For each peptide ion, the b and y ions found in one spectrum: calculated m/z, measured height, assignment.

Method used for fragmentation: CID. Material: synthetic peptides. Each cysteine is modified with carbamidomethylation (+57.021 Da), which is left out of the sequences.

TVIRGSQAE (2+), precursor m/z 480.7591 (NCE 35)
148.060 18 y(1)
201.123 42 b(2)
219.098 35 y(2)
314.207 8 b(3)
347.156 7 y(3)
371.714 15 b(7)(2+)
380.701 8 y(7)(2+)
407.233 27 b(8)(2+)
434.188 2 y(4)
470.309 19 b(4)
491.210 5 y(5)
614.362 10 b(6)
647.311 17 y(6)
742.421 56 b(7)
760.395 100 y(7)
813.458 66 b(8)
859.463 2 y(8)

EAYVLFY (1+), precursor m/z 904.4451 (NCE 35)
329.150 3 y(2)
364.150 4 b(3)
442.234 5 y(3)
463.219 12 b(4)
541.302 3 y(4)
576.303 36 b(5)
704.365 3 y(5)
723.371 100 b(6)

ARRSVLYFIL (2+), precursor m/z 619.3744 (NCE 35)
228.146 4 b(2)
245.186 8 y(2)
342.219 22 b(6)(2+)
384.247 1 b(3)
392.254 3 y(3)
423.751 18 b(7)(2+)
471.279 4 b(4)
497.285 100 b(8)(2+)
553.827 80 b(9)(2+)
555.318 7 y(4)
570.347 3 b(5)
583.856 9 y(9)(2+)
683.431 1 b(6)
846.494 4 b(7)
993.563 11 b(8)
1010.603 8 y(8)

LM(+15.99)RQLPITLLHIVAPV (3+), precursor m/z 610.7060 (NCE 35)
215.139 8 y(2)
286.176 7 y(3)
723.437 1 b(12)(2+)
772.971 26 b(13)(2+)
808.489 100 b(14)(2+)

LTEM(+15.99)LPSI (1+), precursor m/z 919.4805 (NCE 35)
316.187 7 y(3)
344.182 4 b(3)
429.271 9 y(4)
491.217 18 b(4)
576.306 34 y(5)
604.301 100 b(5)
701.354 7 b(6)
705.349 4 y(6)
788.386 31 b(7)
806.396 4 y(7)

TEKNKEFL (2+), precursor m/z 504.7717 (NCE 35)
231.098 38 b(2)
279.170 37 y(2)
325.679 2 y(5)(2+)
359.193 6 b(3)
389.727 64 y(6)(2+)
408.213 6 y(3)
439.224 100 b(7)(2+)
454.248 21 y(7)(2+)
473.235 39 b(4)
536.308 7 y(4)
601.330 12 b(5)
650.351 35 y(5)
730.373 22 b(6)
778.446 68 y(6)
877.441 9 b(7)
907.488 2 y(7)